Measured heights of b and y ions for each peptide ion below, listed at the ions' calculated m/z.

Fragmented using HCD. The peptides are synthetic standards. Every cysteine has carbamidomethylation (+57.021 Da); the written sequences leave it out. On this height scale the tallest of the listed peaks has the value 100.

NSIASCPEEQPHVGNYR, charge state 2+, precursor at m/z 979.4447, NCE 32
175.119,10% = y1
202.082,23% = b2
315.166,37% = b3
338.182,7% = y2
386.203,15% = b4
473.235,6% = b5
509.247,45% = y4
608.315,11% = y5
633.266,6% = b6
663.315,19% = y11++
743.331,10% = y12++
786.847,8% = y13++
822.365,10% = y14++
842.427,86% = y7
878.907,5% = y15++
970.485,22% = y8
1099.528,10% = y9
1228.571,4% = y10
1325.623,100% = y11
1350.574,6% = b12
1449.643,6% = b13
1485.654,17% = y12
1572.686,23% = y13
1643.723,22% = y14

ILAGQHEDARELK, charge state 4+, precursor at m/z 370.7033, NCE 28
147.113,16% = y1
227.175,10% = b2
260.197,19% = y2
308.692,100% = y5++
333.174,2% = y8+++
375.201,3% = b7++
394.867,15% = y10+++
418.546,53% = y11+++
430.727,5% = y7++
456.241,11% = y12+++
499.257,59% = y8++
545.341,1% = y4
591.797,71% = y10++
610.805,1% = b11++
616.378,11% = y5
627.315,84% = y11++
731.405,9% = y6
860.447,11% = y7
997.506,6% = y8

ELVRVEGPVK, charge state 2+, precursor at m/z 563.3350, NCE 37
147.113,38% = y1
243.134,5% = b2
246.181,2% = y2
343.234,5% = y3
392.222,3% = b7++
400.255,15% = y4
498.303,9% = b4
498.814,4% = y9++
529.298,3% = y5
597.372,3% = b5
628.366,3% = y6
726.414,22% = b6
783.436,100% = b7
880.489,5% = b8
883.536,8% = y8
979.557,21% = b9